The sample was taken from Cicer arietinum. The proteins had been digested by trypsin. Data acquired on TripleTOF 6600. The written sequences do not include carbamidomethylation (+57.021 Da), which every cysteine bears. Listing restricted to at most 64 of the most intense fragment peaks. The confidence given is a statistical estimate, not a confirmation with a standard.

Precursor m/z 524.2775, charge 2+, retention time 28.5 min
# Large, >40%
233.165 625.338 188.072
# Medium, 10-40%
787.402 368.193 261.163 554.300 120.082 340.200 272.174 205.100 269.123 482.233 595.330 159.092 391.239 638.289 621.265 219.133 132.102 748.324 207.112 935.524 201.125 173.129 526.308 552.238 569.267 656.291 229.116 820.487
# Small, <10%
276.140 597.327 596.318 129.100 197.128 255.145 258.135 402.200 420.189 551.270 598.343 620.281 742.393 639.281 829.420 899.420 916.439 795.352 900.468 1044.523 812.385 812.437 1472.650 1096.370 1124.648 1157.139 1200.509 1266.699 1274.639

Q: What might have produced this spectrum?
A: FIPGNVNSSI - almost certain, 98%

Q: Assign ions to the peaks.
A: 120.082 immonium F | 132.102 y_1 | 201.125 y_2-H2O | 219.133 y_2 | 233.165 a_2 | 261.163 b_2 | 269.123 int(PGN) | 340.200 b_3-H2O | 368.193 int(PGNV) | 402.200 y_4-H2O | 482.233 int(PGNVN) | 569.267 int(PGNVNS) | 742.393 b_7 | 787.402 y_8 | 812.385 b_8-NH3 | 829.420 b_8 | 899.420 b_9-NH3 | 900.468 y_9 | 916.439 b_9